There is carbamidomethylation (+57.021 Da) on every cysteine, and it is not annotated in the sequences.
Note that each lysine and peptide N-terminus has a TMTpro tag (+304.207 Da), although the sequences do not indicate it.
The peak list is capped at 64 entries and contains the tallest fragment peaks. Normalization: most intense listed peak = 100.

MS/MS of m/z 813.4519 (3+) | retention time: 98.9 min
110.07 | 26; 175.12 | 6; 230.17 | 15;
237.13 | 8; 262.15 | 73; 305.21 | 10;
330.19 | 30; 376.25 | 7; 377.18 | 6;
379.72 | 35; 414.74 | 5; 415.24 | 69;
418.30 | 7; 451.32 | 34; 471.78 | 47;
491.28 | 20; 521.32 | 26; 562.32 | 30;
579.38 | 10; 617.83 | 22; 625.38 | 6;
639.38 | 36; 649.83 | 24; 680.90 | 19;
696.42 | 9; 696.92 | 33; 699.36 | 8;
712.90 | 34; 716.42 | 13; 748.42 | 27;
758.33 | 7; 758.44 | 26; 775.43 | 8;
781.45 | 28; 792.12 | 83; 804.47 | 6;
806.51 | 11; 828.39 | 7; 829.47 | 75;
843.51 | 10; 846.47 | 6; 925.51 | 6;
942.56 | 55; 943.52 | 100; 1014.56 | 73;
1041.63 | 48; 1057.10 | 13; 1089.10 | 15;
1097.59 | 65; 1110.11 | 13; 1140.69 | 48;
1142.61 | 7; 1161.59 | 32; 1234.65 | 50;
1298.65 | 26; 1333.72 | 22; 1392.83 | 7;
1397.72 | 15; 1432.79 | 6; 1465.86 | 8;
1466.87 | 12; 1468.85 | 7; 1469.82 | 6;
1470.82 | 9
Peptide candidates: {"ADAPVALVVHM[Oxidation]APASVLVDSR": "99%"}
Modified residues: oxidation on M11
Elemental formula: C101[13C]7H181N27[15N]2O32S
Mass error: +0.6 ppm
Explained intensity: 68%
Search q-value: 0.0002
Protein: Zinc phosphodiesterase ELAC protein 2 (ELAC2, Q9BQ52)
Organism: Homo sapiens
Residues whose order the peaks leave open: P4-V5, S15-V16, L17-V18
Peaks accounted for:
m/z 110.07: Imm-H
m/z 175.12: y1
m/z 237.13: internal VH
m/z 262.15: y2
m/z 305.21: intact tag
m/z 376.25: b1
m/z 377.18: y3
m/z 491.28: b2
m/z 562.32: b3
m/z 617.83: y12-CH4SO(2+)
m/z 639.38: b10(2+)
m/z 649.83: y12(2+)
m/z 699.36: y13(2+)
m/z 712.90: b11(2+)
m/z 748.42: b12(2+)
m/z 758.44: b5
m/z 775.43: y7
m/z 792.12: p-CH4SO(3+)
m/z 829.47: b6
m/z 846.47: y8
m/z 925.51: b16(2+)
m/z 942.56: b7
m/z 943.52: y9
m/z 1014.56: y10
m/z 1041.63: b8
m/z 1089.10: b19(2+)
m/z 1097.59: y11-CH4SO
m/z 1140.69: b9
m/z 1161.59: y11
m/z 1234.65: y12-CH4SO
m/z 1298.65: y12
m/z 1333.72: y13-CH4SO
m/z 1397.72: y13
m/z 1432.79: y14-CH4SO

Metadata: The sample analysed here came from Homo sapiens. Experimental condition: strain: GSC456; material: glioblastoma stem cells; health: glioblastoma; fraction: 04. Proteolysis: trypsin. Which instrument and fragmentation? Orbitrap Fusion Lumos and HCD.